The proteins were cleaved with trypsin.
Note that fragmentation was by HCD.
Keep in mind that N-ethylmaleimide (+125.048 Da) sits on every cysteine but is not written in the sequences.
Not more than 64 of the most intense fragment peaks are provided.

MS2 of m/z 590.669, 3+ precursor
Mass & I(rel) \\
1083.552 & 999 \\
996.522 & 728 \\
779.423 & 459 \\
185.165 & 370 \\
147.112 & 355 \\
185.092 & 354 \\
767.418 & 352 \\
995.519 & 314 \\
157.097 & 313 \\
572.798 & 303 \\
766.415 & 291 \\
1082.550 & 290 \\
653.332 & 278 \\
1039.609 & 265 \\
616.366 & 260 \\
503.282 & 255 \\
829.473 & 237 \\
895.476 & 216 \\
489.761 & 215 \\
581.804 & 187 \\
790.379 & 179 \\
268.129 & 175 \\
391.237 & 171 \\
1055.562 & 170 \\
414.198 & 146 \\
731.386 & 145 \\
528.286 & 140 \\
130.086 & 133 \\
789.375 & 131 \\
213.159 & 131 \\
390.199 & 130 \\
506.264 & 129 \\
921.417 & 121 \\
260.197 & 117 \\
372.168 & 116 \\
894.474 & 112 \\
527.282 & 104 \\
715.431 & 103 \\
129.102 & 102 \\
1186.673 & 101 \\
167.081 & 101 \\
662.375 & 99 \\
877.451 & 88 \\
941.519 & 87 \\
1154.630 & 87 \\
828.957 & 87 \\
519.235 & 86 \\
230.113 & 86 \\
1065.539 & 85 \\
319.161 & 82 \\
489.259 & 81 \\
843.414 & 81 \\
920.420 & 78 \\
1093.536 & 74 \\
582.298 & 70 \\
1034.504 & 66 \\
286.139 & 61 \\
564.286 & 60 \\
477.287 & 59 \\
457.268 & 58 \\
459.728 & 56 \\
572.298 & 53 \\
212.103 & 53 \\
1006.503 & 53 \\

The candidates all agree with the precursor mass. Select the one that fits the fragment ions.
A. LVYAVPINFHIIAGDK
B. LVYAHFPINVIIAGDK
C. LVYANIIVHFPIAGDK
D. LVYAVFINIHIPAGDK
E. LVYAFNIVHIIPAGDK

Option B. Matches among the b and y ions: 10 for A, 18 for B, 8 for C, 7 for D and 7 for E.

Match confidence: near certain, 99%
Matched peaks: 129.102: y1-18, 130.086: y1-17, 147.112: y1, 185.165: a2, 213.159: b2, 319.161: y3, 372.168: internal YAH, 390.199: y4, 503.282: y5, 519.235: internal YAHF, 528.286: b9^2, 616.366: y6, 662.375: y12^2, 715.431: y7, 731.386: b6, 779.423: y14^2, 828.957: y15^2, 829.473: y8, 941.519: b8, 1039.609: y10, 1055.562: b9, 1154.630: b10, 1186.673: y11